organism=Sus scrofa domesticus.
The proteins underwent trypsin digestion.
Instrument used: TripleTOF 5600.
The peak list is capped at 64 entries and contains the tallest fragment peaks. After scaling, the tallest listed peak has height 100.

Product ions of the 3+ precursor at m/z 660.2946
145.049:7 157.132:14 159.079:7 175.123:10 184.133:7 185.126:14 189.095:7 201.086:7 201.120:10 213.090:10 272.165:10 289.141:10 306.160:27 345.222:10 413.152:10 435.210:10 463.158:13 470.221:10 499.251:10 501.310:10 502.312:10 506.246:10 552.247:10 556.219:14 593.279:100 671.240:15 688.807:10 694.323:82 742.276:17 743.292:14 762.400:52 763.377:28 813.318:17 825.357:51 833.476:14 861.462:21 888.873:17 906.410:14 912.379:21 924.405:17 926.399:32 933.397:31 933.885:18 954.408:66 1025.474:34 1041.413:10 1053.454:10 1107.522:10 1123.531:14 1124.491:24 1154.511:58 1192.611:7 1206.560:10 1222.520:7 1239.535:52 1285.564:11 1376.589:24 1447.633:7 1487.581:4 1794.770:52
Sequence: IASEMAHDAVEMTSAEMR - 99%
Modifications: none
Elemental formula: C79H131N23O30S3
Cleavages seen: 15 of 17
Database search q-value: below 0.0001
Order not fixed by the main ion series: E4-M5, M17-R18
Annotation:
  157.132 a2
  185.126 b2
  201.086 AE internal
  272.165 b3
  306.160 y2
  435.210 y3
  506.246 y4
  593.279 y5
  688.807 y12++
  694.323 y6
  825.357 y7
  888.873 y16-H2O++
  924.405 y17-H2O++
  926.399 b9
  933.397 y17++
  954.408 y8
  1025.474 b10
  1053.454 y9
  1124.491 y10
  1154.511 b11
  1222.520 y11-NH3
  1239.535 y11
  1285.564 b12
  1376.589 y12
  1447.633 y13
  1794.770 y16